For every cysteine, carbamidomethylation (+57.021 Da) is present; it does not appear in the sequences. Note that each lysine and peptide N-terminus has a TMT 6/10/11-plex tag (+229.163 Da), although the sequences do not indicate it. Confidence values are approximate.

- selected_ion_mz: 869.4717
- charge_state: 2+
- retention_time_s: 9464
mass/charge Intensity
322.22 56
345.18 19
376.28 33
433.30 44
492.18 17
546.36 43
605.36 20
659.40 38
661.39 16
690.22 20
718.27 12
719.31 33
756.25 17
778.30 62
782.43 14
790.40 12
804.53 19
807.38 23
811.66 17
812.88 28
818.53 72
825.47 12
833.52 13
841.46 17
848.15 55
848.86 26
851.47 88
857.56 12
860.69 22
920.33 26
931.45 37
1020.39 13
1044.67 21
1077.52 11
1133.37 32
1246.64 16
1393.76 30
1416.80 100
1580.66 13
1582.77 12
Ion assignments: y2 (322.22); y6 (807.38); y7 (920.33); y10 (1246.64); y11 (1393.76); b1 (345.18); b2 (492.18); b3 (605.36); b4 (719.31); b5 (818.53); b6 (931.45); b7 (1044.67); b10 (1416.80); y6-NH3 or a5 (790.40); prec-H2O^2+ (860.69)
Best candidate: DFINVILQEDFR
Estimated probability: 99%
Alternatives: n/a
Mods: only the fixed ones
Formula: C77[13C]4H125N18[15N]O23
Matched intensity: 43%
Species: Mus musculus
Precursor neutral mass: 1736.929 Da
Order not fixed by the main ion series: Q8-D10, F11-R12

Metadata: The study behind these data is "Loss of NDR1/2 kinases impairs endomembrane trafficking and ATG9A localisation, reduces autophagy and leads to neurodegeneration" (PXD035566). The material is from Mus musculus. Conditions of this sample: strain: C57BL/6J background; material: hippocampus; time: postnatal day 20; extract: total proteome (phospho-enrichment flow-through), high-pH reversed-phase fraction; tmt mix: 5 control and 5 Ndr1/2 double knockout hippocampi; fraction: high-pH fraction 4. Enzyme: trypsin. The mass spectrometer used was Orbitrap Eclipse, with CID as the fragmentation method. Fragment m/z values are accurate only to about 0.5.